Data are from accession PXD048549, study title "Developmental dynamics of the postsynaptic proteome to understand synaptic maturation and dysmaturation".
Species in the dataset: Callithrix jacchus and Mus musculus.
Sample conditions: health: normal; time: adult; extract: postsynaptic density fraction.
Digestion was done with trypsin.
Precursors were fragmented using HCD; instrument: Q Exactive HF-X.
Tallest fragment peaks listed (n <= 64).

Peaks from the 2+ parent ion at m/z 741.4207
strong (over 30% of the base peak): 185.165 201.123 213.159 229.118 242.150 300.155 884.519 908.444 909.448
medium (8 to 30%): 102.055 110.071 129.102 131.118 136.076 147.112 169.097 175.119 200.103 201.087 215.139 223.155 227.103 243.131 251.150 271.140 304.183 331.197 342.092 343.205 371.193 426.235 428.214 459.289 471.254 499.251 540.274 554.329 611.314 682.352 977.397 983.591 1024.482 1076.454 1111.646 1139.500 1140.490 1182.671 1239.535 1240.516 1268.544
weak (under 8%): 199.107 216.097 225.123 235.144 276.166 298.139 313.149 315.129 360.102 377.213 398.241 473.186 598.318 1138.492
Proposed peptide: DLAAGAVPTNLKPSK
How sure: 99%
Modified residues: none
Chemical formula: C65H112N18O21
Calculated mass: 1480.8249 Da
Precursor error: +1.3 ppm
Backbone bonds with an ion: 9 of 14
Protein: Microtubule associated protein 1A (MAP1A, F7HYN0)
Peak labels:
ion	m/z
y1	147.11
y3	331.20
y4	459.29
y8	884.52
y9	983.59
y11	1111.65
b2	229.12
b3	300.16
b4	371.19
b5	428.21
b6	499.25
b7	598.32
y1-H2O	129.10
a2	201.12
a6	471.25
internal AAG	200.10
internal AAGA	271.14
internal PTN	313.15
internal PTNL	426.24
internal PTNLK	554.33
Looks chimeric with: VLEDDPEAAYTTR/2 at m/z 740.35, with y1 175.12, b2 213.16, y2 276.17, y3 377.21, y4 540.27, y5 611.31, y6 682.35, y8 908.44